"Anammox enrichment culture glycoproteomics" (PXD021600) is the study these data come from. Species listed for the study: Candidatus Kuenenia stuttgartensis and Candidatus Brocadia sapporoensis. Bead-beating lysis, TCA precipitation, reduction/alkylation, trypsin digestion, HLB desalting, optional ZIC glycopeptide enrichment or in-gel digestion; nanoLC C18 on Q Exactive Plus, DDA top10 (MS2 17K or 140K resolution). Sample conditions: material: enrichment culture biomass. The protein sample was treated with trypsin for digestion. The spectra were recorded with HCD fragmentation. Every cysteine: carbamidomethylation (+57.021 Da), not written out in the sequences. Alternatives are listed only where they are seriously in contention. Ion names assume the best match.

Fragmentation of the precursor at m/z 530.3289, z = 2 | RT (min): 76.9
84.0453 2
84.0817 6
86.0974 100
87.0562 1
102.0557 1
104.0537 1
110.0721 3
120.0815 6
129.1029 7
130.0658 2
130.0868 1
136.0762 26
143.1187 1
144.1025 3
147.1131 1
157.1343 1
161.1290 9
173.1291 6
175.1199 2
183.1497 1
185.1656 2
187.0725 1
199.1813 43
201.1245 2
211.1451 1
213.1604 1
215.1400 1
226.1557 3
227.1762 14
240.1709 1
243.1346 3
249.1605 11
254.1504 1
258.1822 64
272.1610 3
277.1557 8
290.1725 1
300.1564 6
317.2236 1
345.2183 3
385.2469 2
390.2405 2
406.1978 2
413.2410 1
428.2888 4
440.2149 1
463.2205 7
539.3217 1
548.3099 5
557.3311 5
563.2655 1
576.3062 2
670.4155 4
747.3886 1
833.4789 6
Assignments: none
Leading candidate: no confident match